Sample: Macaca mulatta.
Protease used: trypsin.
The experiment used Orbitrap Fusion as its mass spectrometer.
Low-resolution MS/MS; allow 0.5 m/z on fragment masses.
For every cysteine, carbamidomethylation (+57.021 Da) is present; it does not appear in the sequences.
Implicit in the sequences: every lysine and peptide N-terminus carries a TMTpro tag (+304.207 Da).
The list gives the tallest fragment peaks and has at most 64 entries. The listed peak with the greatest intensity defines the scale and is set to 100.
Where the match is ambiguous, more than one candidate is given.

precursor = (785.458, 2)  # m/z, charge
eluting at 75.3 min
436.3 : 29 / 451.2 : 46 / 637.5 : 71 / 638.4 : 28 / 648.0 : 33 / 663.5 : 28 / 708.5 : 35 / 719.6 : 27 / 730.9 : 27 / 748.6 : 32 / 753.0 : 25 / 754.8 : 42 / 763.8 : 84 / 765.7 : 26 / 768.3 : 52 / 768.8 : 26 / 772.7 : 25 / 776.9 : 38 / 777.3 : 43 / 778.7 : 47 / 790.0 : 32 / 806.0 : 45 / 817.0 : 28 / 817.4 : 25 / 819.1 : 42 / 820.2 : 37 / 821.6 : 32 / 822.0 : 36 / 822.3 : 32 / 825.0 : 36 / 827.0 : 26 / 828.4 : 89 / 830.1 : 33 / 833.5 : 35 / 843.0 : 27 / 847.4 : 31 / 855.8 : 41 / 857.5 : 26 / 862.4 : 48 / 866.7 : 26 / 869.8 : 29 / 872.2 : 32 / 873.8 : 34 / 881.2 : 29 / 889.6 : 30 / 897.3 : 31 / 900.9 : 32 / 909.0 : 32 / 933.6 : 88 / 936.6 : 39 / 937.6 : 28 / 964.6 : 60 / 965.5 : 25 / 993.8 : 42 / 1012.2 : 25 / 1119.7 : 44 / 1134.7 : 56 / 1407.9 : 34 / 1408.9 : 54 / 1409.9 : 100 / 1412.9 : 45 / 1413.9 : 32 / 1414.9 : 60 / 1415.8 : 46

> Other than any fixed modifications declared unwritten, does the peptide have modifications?
No, none to report.

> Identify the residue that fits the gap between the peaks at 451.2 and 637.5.
The gap comes to 186.3. The residue that fits is tryptophan (W), residue mass 186.1.

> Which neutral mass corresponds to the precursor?
The value is 1568.901 Da, the product of (m/z − 1.00728) and 2.

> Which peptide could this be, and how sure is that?
MGLGQAAWK
Assignment confidence: 99%

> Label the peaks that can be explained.
436.3 → b1
451.2 → y1
637.5 → y2
638.4 → y2 iso1
663.5 → b4
708.5 → y3
862.4 → b6
933.6 → b7
964.6 → y6
965.5 → y6 iso1
1119.7 → b8
1134.7 → y8

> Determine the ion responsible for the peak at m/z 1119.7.
For m/z 1119.7, the assignment is b8: the first 8 residues (MGLGQAAW), charge 1+.

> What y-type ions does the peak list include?
y1, y2, y3, y6 and y8.

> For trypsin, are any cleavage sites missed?
No, none.

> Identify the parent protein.
Fumarylacetoacetase (FAH, A0A5F7ZA43), residues 71 to 79; number of other genes with the same peptide: 1.